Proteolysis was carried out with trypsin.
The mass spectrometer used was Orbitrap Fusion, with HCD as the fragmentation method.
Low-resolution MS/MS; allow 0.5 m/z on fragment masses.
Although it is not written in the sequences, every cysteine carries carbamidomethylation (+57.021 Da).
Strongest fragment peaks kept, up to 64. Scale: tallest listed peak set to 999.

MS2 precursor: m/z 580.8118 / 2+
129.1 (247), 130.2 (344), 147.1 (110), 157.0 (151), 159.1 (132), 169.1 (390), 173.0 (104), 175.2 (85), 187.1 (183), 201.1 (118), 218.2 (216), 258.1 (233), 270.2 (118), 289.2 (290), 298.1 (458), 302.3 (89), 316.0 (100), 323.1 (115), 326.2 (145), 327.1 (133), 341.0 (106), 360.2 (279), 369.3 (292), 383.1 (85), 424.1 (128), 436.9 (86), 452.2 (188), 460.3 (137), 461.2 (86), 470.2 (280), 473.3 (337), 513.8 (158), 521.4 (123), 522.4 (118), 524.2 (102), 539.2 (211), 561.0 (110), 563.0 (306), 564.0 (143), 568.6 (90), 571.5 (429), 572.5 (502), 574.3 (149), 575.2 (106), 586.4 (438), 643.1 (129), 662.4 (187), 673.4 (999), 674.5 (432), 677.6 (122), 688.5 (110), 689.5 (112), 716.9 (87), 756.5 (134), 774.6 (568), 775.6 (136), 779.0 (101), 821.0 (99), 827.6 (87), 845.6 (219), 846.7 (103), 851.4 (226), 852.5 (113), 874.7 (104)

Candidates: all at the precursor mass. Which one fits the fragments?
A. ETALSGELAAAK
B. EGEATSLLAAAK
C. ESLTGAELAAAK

B

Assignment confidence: very strong, 99%
Fragment assignments:
* 147.1 = y1
* 218.2 = y2
* 289.2 = y3
* 360.2 = y4
* 473.3 = y5
* 586.4 = y6
* 673.4 = y7
* 774.6 = y8
* 845.6 = y9
* 187.1 = b2
* 316.0 = b3
* 129.1 = y1-18
* 201.1 = y2-17
* 169.1 = b2-18
* 298.1 = b3-18
* 470.2 = b5-18
* 159.1 = a2
* 571.5 = parent-18(2+)
* 674.5 = y7 iso1
* 775.6 = y8 iso1
* 846.7 = y9 iso1